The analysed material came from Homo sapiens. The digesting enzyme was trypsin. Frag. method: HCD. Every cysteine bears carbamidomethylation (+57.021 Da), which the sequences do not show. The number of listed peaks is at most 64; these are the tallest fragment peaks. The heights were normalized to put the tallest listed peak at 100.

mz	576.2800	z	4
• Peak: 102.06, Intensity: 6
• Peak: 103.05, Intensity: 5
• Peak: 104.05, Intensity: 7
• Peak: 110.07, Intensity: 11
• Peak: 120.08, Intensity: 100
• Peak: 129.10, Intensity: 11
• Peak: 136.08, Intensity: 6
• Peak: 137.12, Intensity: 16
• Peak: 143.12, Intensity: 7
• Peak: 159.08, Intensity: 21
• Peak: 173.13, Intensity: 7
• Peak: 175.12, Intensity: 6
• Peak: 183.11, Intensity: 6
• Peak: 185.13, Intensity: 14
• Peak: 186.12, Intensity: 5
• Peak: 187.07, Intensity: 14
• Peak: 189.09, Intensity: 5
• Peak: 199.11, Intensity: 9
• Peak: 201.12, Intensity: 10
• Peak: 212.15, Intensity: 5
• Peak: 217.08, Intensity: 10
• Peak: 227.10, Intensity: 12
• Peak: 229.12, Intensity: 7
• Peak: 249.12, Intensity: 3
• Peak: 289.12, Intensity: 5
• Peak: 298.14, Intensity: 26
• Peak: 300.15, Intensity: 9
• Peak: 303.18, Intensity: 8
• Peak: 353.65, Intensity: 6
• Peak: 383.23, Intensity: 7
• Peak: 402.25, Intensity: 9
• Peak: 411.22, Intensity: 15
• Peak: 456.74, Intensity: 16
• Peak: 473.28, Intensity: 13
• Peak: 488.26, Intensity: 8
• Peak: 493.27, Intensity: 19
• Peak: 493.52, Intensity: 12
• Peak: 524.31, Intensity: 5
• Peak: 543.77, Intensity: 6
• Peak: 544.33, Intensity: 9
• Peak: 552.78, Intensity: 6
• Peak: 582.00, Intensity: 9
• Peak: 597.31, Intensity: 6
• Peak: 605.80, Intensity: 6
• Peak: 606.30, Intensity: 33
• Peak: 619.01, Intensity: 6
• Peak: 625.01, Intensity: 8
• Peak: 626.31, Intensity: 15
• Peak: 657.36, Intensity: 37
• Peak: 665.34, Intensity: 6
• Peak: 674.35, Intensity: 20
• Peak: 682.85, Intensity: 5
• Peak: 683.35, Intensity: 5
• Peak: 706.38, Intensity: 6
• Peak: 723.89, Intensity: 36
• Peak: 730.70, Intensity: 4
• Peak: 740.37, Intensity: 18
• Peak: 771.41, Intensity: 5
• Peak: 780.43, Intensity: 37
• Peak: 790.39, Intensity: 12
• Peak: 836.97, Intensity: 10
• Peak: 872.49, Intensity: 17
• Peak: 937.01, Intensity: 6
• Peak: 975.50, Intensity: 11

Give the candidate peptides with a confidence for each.
- TDMFQTVDLFEGKDMAAVQR	high, 99%

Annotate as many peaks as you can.
120.08 imm. F, 740.37 y13^2, 626.31 y11^2, 473.28 y4, 790.39 y7, 975.50 y9, 217.08 b2, 402.25 y3, 303.18 y2, 488.26 y9^2, 104.05 imm. M, 543.77 y10-H2O^2, 552.78 y10^2, 175.12 y1, 102.06 imm. E, 683.35 y12^2+i, 682.85 y12^2, 189.09 a2

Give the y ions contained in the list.
y1, y2, y3, y4, y7, y9, y10, y11, y12 and y13.

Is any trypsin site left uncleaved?
1 altogether: after K13.

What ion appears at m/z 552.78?
That peak, m/z 552.78, is y10^2: the last 10 residues (EGKDMAAVQR), charge 2+.